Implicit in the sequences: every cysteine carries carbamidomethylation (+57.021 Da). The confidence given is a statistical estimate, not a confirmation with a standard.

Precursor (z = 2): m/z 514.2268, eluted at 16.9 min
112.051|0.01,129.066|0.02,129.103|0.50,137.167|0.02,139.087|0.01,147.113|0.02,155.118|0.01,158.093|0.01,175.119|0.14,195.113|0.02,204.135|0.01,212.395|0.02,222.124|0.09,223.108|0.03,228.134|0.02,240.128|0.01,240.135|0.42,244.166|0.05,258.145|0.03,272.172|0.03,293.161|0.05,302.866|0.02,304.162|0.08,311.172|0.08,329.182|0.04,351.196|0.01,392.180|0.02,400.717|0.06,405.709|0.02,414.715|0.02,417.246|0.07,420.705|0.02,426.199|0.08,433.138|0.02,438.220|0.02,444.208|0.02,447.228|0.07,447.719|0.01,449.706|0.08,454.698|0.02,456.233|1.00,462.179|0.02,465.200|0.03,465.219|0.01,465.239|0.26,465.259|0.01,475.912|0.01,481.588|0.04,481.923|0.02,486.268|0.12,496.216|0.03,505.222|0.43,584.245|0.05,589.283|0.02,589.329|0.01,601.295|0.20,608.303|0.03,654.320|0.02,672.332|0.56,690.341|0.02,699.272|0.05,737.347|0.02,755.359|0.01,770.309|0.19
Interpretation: EKADS(ph)IER
Confidence: 99%
Modified residues: phosphorylation on S5; Mass error: +0.7 ppm; Matched intensity: 55%; Backbone bonds with an ion: 7 of 7; Observed mass: 1026.439 Da; Residues whose order the peaks leave open: none
Annotated peaks:
y1-NH3: 158.09
y1: 175.12
b2-H2O: 240.14
b2: 258.15
y2: 304.16
b3-H2O: 311.17
b3: 329.18
y7-H3PO4++: 400.72
y3: 417.25
b4-H2O: 426.20
b4: 444.21
y7++: 449.71
precursor-H3PO4++: 465.24
y4-H3PO4: 486.27
precursor-H2O++: 505.22
y4: 584.25
y5-H3PO4: 601.30
y6-H3PO4: 672.33
y5: 699.27
b7-H3PO4: 755.36
y6: 770.31

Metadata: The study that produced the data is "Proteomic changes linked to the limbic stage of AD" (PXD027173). Sample species: Homo sapiens. Sample conditions: material: brain tissue, entorhinal cortex; clinical group: Alzheimer's disease (Braak stage III-IV); extract: Fe(III)-IMAC phosphopeptide enrichment. Protease used: trypsin. Fragmentation was carried out by HCD, with Q Exactive HF as the instrument.